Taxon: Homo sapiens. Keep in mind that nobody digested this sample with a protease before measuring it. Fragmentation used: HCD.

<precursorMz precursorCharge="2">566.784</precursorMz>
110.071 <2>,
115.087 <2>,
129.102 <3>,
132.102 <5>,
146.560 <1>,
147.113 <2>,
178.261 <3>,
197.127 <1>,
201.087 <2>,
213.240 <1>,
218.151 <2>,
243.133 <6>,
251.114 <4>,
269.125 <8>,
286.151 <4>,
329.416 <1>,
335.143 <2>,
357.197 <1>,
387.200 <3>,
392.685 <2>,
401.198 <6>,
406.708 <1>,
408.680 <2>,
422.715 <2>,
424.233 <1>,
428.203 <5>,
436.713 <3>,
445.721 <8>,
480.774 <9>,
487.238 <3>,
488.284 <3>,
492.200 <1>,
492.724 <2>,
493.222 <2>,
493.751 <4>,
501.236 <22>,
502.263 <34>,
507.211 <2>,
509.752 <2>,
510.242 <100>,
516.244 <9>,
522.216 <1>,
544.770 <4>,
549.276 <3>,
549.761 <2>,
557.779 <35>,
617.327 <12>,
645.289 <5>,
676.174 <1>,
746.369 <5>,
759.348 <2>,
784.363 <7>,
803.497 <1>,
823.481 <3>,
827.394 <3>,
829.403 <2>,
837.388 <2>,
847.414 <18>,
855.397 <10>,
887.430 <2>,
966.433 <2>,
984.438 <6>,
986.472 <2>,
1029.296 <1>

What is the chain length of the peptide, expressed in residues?
Residue count: 9.

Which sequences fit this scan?
1. ERTEERAEL, confident

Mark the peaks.
  132.10 y1+
  201.09 int. AE
  243.13 y2-H2O+
  269.13 b2-NH3+
  286.15 b2+
  387.20 b3+
  392.69 b6-NH3++
  401.20 b6++
  428.20 b7-NH3++
  436.71 b7++
  488.28 y4+
  492.72 b8-NH3++
  493.22 b8-NH3++ isotope
  493.75 y8-NH3++
  501.24 b8++
  502.26 y8++
  516.24 b4+
  557.78 parent-H2O++
  617.33 y5+
  645.29 b5+
  746.37 y6+
  784.36 b6-NH3+
  829.40 y7-H2O+
  847.41 y7+
  855.40 b7-NH3+
  984.44 b8-NH3+

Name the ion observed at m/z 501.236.
m/z 501.236 corresponds to b8++, i.e. the first 8 residues (ERTEERAE), charge 2+.

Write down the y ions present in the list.
y1, y4, y5, y6, y7 and y8.

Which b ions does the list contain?
b2, b3, b4, b5, b6, b7 and b8.